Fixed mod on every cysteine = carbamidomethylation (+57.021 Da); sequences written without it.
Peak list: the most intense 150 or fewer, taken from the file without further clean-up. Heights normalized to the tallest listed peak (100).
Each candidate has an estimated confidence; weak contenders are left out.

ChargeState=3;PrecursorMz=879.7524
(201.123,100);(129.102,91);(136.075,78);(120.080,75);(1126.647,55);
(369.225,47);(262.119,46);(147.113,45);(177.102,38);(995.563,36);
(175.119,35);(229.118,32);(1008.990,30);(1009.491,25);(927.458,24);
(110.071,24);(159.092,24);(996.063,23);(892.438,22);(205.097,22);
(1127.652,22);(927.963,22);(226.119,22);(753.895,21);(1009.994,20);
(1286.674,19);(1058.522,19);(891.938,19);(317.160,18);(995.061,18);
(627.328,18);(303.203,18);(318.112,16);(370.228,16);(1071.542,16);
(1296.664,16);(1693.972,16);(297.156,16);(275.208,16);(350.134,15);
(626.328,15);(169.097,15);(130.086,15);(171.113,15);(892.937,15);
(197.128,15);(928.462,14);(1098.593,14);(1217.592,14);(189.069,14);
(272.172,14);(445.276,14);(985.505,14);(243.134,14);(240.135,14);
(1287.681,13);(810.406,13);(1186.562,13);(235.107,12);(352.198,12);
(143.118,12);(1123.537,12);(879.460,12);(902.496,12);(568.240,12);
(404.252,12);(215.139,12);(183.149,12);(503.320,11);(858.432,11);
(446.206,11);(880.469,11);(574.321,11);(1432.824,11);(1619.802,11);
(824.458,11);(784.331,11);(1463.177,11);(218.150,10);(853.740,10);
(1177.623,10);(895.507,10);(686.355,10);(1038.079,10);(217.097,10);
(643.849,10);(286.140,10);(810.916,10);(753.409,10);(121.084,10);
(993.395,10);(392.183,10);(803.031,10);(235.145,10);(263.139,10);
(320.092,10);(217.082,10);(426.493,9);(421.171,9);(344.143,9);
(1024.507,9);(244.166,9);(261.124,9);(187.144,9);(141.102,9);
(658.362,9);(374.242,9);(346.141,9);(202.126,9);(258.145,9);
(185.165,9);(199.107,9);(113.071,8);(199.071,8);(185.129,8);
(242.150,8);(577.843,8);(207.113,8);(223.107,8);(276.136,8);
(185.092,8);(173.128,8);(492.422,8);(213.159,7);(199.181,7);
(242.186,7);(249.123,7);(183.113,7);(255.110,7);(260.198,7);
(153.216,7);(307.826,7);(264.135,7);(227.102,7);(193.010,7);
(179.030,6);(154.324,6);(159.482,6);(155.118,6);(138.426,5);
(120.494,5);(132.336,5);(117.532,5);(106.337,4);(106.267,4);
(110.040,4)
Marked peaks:
imm(F) 120.080
imm(F) iso1 121.084
y1-H2O 129.102
y1-NH3 130.086
imm(Y) 136.075
y1 147.113
a2 177.102
b2 205.097
b3 262.119
y3 303.203
GME internal 318.112
AYD internal 350.134
y4 374.242
EVY internal 392.183
AYDA internal 421.171
y5 445.276
y6 574.321
y12^2+ 643.849
b7 784.331
y15^2+ 810.406
y16^2+ 891.938
y16^2+ iso1 892.438
y16^2+ iso2 892.937
y17^2+ 927.458
y17^2+ iso1 927.963
y17^2+ iso2 928.462
y18^2+ 1008.990
y18^2+ iso1 1009.491
y18^2+ iso2 1009.994
y19^2+ 1058.522
y11 1126.647
y11 iso1 1127.652
y12 1286.674
y12 iso1 1287.681
y15 1619.802
ID: GFGMEVYAYDAFCPKDVIEAAGVK
Probability: 0.99
Modifications: only the fixed ones
Elemental formula: C120H177N27O36S2
Monoisotopic mass: 2636.2291 Da
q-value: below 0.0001
Stretches of unproven order: G1-F2, M4-E5, D10-F12, P14-I18, G22-V23

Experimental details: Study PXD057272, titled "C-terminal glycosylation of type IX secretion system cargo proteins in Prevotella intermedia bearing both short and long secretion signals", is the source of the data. Species of origin: Prevotella intermedia ATCC 25611 = DSM 20706. The sample: strain: ATCC 25611; medium: brain-heart infusion and tryptic soy broth with hemin, vitamin K and cysteine; time: 24 h growth. Proteins were digested with trypsin. Spectra were acquired on Orbitrap Fusion Lumos.